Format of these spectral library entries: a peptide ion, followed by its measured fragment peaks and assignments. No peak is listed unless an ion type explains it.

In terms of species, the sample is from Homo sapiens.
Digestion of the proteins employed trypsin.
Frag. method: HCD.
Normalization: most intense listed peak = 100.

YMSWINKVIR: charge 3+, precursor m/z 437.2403
136.076	100	Y immonium
159.091	19	W immonium
175.119	17	y1
191.084	2	int(MS-CO)
194.137	1	y3^2+
219.078	3	int(MS)
243.145	3	int(NK)
246.123	36	int(SW-CO)
256.107	1	int(SW-H2O)
267.116	58	a2
274.118	47	int(SW)
288.202	13	y2
295.110	7	b2
315.207	5	y5^2+
371.749	13	y6^2+
382.139	2	b3
387.146	10	int(MSW-H2O)
387.270	21	y3
405.157	3	int(MSW)
456.274	3	y7-NH3^2+
464.788	22	y7^2+
499.297	5	y8-H2O^2+
499.791	10	y8-NH3^2+
508.306	75	y8^2+
515.366	20	y4
564.822	8	y9-H2O^2+
565.315	8	y9-NH3^2+
573.825	39	y9^2+
612.378	6	y5-NH3
629.408	78	y5
725.468	11	y6-NH3
742.491	76	y6
928.574	8	y7
1015.601	7	y8
Estimated confidence: almost certain, 99%

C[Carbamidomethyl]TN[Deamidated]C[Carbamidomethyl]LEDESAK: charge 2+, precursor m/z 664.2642
129.103	14	y1-H2O
130.087	5	y1-NH3
133.044	37	a1
147.113	15	y1
218.151	6	y2
234.092	67	a2
262.087	31	b2
305.183	20	y3
377.112	13	b3
434.225	8	y4
549.249	25	y5
584.245	6	y10^2+
655.255	25	p-H2O^2+
660.285	5	y6-H2O
678.292	40	y6
791.379	54	y7
951.416	25	y8
1066.439	100	y9
1167.472	17	y10
Estimated confidence: almost certain, 99%